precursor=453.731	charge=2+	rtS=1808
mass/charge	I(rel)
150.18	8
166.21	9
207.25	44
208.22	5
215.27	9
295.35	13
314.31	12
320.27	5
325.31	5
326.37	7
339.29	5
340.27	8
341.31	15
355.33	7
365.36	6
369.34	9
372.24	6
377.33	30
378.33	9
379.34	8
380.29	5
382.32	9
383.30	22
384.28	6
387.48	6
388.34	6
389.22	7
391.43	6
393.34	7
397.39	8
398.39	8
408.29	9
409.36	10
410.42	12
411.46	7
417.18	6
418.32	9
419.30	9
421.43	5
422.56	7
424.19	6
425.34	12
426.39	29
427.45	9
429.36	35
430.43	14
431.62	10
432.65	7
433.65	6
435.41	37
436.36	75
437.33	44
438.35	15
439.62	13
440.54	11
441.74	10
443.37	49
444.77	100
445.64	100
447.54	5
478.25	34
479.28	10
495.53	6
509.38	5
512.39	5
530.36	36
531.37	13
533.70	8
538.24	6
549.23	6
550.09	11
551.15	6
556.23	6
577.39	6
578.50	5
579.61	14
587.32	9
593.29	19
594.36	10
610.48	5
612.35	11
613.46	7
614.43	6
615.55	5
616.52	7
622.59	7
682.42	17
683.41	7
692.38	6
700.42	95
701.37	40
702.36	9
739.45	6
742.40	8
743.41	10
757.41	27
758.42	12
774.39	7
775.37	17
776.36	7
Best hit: TIVDTGIGM
Confidence: possible
Also possible: TLVDTGIGM, possible
The sequence fits with Ile and with Leu.
Observed mass: 905.447 Da
Ion assignments (first sequence): y1 at 150.18 | y2 at 207.25 | b2 at 215.27 | b3 at 314.31 | y3 at 320.27 | y4 at 377.33 | y4 13C at 378.33 | b4 at 429.36 | b4 13C at 430.43 | prec-H2O²⁺ at 444.77 | y5 at 478.25 | y5 13C at 479.28 | b5-H2O at 512.39 | b5 at 530.36 | b5 13C at 531.37 | b6 at 587.32 | y6 at 593.29 | y6 13C at 594.36 | b7-H2O at 682.42 | b7-H2O 13C at 683.41 | y7 at 692.38 | b7 at 700.42 | b7 13C at 701.37 | b8-H2O at 739.45 | b8 at 757.41 | b8 13C at 758.42

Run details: In terms of species, the sample is from Homo sapiens. The study asks how phosphorylation controls the stability of the RNA-binding protein CELF1 during epithelial-to-mesenchymal transition of breast epithelial cells. GFP-tagged CELF1 was expressed in MCF-10A cells treated with TGF-beta and the proteasome inhibitor MG-132, pulled down with GFP-trap, gel-purified and digested separately with trypsin or chymotrypsin to map post-translational modification sites. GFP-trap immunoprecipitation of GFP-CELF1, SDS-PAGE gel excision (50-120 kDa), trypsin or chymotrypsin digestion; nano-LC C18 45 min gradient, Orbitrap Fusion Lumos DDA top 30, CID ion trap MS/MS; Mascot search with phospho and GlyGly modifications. Experimental condition: strain: MCF-10A; material: cells, GFP-CELF1 immunoprecipitate gel band; genotype: overexpression of GFP-tagged wild-type CELF1; extract: chymotrypsin digest. The protease used was chymotrypsin. Fragmentation by CID; spectra measured on Orbitrap Fusion Lumos. Expect fragment mass errors of up to 0.5 m/z.